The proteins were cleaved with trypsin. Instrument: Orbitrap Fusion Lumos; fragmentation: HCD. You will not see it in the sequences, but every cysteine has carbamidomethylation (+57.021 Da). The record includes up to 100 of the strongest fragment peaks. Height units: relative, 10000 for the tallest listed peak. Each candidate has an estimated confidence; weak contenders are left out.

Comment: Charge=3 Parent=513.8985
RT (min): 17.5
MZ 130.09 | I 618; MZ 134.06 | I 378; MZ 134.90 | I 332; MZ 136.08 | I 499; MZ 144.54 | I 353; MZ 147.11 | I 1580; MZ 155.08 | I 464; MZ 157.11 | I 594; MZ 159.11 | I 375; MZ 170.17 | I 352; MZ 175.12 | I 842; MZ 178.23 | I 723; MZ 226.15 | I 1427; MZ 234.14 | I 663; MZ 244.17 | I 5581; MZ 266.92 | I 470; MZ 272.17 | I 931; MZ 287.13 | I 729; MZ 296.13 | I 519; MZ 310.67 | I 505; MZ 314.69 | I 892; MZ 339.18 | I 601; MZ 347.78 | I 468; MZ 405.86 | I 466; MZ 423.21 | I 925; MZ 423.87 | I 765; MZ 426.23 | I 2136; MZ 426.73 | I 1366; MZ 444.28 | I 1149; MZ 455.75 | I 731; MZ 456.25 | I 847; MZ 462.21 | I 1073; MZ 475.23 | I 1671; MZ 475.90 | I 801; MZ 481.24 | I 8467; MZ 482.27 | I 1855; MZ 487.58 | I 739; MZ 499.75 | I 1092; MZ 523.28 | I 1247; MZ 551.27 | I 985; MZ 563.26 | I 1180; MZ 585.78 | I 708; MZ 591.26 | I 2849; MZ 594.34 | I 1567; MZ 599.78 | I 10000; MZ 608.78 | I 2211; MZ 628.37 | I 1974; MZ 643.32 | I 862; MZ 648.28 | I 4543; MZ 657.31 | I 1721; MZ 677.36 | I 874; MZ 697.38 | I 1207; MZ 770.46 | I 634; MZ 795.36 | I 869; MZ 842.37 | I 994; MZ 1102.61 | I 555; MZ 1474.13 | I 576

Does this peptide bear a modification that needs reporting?
Yes. Mods: phosphorylation on S11.

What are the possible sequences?
RMSSEGPPRMS(+79.97)PK
Match confidence: firm, 99%
Other contenders: none

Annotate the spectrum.
* 599.78 = b11-H3PO4 2+
* 481.24 = prec-H3PO4 3+
* 244.17 = y2
* 648.28 = b6
* 591.26 = b5
* 426.23 = y8-H3PO4 2+
* 147.11 = y1
* 226.15 = y2-H2O
* 697.38 = y6-H3PO4
* 563.26 = a5
* 499.75 = b9 2+
* 462.21 = b4
* 842.37 = b8
* 795.36 = y6
* 287.13 = b5-H2O 2+
* 130.09 = y1-NH3
* 296.13 = b5 2+
* 155.08 = int(GP)

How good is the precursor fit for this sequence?
Theoretical m/z 513.8984; mass error +0.1 ppm.